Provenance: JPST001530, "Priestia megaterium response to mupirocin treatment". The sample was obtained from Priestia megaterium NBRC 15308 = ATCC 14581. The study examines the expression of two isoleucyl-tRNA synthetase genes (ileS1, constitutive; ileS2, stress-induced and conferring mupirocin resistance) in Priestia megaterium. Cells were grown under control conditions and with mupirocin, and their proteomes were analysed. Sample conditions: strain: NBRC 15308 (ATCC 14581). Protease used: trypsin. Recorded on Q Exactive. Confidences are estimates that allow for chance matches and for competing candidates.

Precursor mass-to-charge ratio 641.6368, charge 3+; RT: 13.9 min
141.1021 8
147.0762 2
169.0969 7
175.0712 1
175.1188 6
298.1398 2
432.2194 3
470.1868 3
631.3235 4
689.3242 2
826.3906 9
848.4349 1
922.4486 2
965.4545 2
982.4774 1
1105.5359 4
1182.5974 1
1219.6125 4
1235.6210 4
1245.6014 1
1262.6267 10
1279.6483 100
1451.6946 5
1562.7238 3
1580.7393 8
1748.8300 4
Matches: {"SSPAEGDPTVHRQEQER": "high, 99%"}
Mods: none; Error: +0.4 ppm; Matched intensity: 92%; Protein match: 2-oxoglutarate dehydrogenase E1 component (sucA, A0A0B6AC52); Protein's organism: Priestia megaterium; Order not shown by the fragments: G6-D7, T9-V10, H11-R12, Q13-E14, Q15-E16
Interpreted peaks: 141.10 internal PA-CO | 147.08 a2 | 169.10 internal PA | 175.07 b2 | 175.12 y1 | 298.14 internal PAE | 432.22 y3 | 470.19 internal PAEGD | 631.32 y10-H2O++ | 689.32 y5 | 826.39 y14++ | 965.45 y7-NH3 | 982.48 y7 | 1182.60 y9 | 1262.63 y10-NH3 | 1279.65 y10 | 1451.69 y12 | 1562.72 y13-H2O | 1580.74 y13 | 1748.83 y15